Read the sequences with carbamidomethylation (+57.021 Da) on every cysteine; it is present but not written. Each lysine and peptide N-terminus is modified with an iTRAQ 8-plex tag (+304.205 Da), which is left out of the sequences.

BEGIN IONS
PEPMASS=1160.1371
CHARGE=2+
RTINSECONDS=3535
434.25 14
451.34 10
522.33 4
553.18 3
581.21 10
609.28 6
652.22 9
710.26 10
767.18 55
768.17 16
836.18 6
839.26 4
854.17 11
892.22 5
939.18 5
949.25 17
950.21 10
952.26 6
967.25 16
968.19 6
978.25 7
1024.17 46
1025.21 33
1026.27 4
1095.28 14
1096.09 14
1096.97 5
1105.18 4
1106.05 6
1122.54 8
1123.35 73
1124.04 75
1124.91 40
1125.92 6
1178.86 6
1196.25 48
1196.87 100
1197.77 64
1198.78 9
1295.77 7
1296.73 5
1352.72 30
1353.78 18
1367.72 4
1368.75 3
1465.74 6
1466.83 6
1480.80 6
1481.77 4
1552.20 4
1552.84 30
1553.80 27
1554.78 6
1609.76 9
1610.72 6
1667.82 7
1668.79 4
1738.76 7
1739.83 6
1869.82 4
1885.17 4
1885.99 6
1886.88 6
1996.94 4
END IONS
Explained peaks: {"451.34": "y1 +K", "522.33": "y2 +A", "609.28": "y3 +S", "710.26": "y4 +T", "839.26": "y5 +E", "952.26": "y6 +L", "1196.87": "y8 +PF", "1295.77": "y9 +V", "1352.72": "y10 +G", "1465.74": "y11 +L", "1552.84": "y12 +S", "1667.82": "y13 +D", "1738.76": "y14 +A", "1885.99": "y15 +F", "434.25": "b1 +E", "581.21": "b2 +F", "652.22": "b3 +A", "767.18": "b4 +D", "854.17": "b5 +S", "967.25": "b6 +L", "1024.17": "b7 +G", "1123.35": "b8 +V", "1367.72": "b10 +PF", "1480.80": "b11 +L", "1609.76": "b12 +E", "836.18": "b5-H2O", "949.25": "b6-H2O", "553.18": "a2", "768.17": "b4+i", "950.21": "b6-H2O+i", "968.19": "b6+i", "1025.21": "b7+i", "1197.77": "y8+i", "1296.73": "y9+i", "1353.78": "y10+i", "1368.75": "b10+i", "1466.83": "y11+i", "1481.77": "b11+i", "1553.80": "y12+i", "1610.72": "b12+i", "1668.79": "y13+i", "1739.83": "y14+i", "1886.88": "y15+i"}
Candidates, best first:
#1 EFADSLGVPFLETSAK (prob. 99%)
Modifications: only the fixed ones
Precursor error: -1.0 ppm
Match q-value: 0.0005
Residues whose order the peaks leave open: P9-F10

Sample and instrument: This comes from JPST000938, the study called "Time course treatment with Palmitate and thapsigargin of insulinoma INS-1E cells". Biological source: Rattus rattus. Conditions of this sample: material: INS-1E insulinoma cells; strain: INS-1E. Proteolysis was carried out with trypsin. Fragmentation was carried out by CID, with LTQ Orbitrap Velos as the instrument. Fragment tolerance: 0.5 m/z.